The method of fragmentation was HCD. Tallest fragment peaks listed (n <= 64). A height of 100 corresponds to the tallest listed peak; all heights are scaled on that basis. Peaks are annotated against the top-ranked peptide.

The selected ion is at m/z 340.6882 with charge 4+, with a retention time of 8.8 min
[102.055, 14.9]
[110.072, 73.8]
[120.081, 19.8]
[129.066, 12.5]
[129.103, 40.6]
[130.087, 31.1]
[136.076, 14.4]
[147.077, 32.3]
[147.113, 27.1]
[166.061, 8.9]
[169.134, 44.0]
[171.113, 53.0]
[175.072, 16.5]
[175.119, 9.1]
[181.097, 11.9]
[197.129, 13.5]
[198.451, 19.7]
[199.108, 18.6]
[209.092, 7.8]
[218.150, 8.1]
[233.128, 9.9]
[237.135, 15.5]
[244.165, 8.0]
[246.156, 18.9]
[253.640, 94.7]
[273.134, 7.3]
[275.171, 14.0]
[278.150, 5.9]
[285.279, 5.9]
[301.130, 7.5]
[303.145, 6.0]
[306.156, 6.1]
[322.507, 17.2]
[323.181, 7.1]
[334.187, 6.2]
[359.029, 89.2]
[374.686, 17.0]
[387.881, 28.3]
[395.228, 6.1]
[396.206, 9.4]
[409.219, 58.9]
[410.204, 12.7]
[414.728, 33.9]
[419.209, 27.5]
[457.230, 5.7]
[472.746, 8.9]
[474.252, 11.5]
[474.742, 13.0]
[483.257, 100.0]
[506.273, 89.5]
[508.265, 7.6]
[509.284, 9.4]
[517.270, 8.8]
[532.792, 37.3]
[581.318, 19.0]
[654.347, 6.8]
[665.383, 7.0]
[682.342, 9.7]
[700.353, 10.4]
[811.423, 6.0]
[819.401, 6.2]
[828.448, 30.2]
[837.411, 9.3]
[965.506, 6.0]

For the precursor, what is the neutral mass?
From (m/z − 1.00728) × 4 we get 1358.724 Da.

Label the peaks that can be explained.
H immonium	110.072
int. GA	129.066
y1-H2O	129.103
y1-NH3	130.087
Y immonium	136.076
y1	147.113
int. PV-CO	169.134
a2	171.113
b2-H2O	181.097
int. PV	197.129
b2	199.108
y2	218.150
int. VH	237.135
int. HY-CO	273.134
y3	275.171
b3-H2O	278.150
int. HY	301.130
y8+++	322.507
int. PVH	334.187
y10+++	387.881
b4	395.228
y7++	414.728
int. HYR	457.230
y8-NH3++	474.742
y8++	483.257
y5	509.284
y9++	532.792
y10++	581.318
y6	665.383
y7-NH3	811.423
y7	828.448
y8	965.506

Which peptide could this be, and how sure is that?
PTPVHYRPHGAK
Chance of being right: 99%

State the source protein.
Large ribosomal subunit protein bL28m (MRPL28, Q13084), residues 38 to 49.

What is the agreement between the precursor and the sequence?
Error +2.2 ppm vs. calculated m/z 340.6875.

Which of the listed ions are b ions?
b2 and b4.